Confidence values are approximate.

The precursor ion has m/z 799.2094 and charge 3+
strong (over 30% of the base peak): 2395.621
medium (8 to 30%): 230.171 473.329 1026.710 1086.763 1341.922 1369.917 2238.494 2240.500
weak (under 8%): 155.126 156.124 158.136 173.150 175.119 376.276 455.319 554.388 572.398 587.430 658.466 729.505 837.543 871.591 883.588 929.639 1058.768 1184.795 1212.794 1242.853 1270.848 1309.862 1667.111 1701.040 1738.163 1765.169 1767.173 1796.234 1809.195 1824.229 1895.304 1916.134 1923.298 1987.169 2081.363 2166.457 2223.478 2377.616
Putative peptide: (tmt)-K(tmt)AAK(tmt)PSVPK(tmt)VPK(tmt) 0.99
Modifications: a TMT 6/10/11-plex tag on the N-terminus, a TMT 6/10/11-plex tag on K1, a TMT 6/10/11-plex tag on K4, a TMT 6/10/11-plex tag on K9 and a TMT 6/10/11-plex tag on K12
Molecular formula: C98[13C]20H204N21[15N]5O24
Calculated monoisotopic mass: 2394.6065 Da
Mass error: -0.0 ppm
Explained intensity: 75%
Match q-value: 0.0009
Taxon: Homo sapiens
Ions assigned: y1+ 376.276 | y2+ 473.329 | y3+ 572.398 | y5+ 1026.710 | y8+ 1309.862 | y9+ 1667.111 | y10+ 1738.163 | y11+ 1809.195 | b1+ 587.430 | b2+ 658.466 | b3+ 729.505 | b4+ 1086.763 | b6+ 1270.848 | b7+ 1369.917 | b9+ 1824.229 | b10+ 1923.298 | y2-H2O+ 455.319 | y3-H2O+ 554.388 | a4+ 1058.768 | a6+ 1242.853 | a7+ 1341.922 | a9+ 1796.234 | a10+ 1895.304 | p+ 2395.621 | internal PSVPK(tmt)V 837.543 | intact tag 230.171

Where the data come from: The origin of the sample is Homo sapiens. Human iPSC-derived alveolar epithelial type 2 cells (iAEC2s) engineered with a doxycycline-inducible oncogenic KRAS G12D cassette were used to model the earliest events of lung adenocarcinoma initiation. Dox-exposed and vehicle-exposed cells were compared by TMT-labelled deep proteomics and phosphoproteomics; all eight samples were pooled in one TMT set, so every run holds both conditions. Experimental condition: strain: iPSC line with NKX2-1 GFP and SFTPC tdTomato reporters; material: iPSC-derived alveolar epithelial type 2 cells; genotype: doxycycline-inducible KRAS G12D in AAVS1; extract: whole proteome; tmt mix: doxycycline vs vehicle. Protein cleavage by trypsin. Mass spectrometer used: Q Exactive HF-X. Processing: isotope clusters collapsed and converted to charge 1; other peaks left as measured.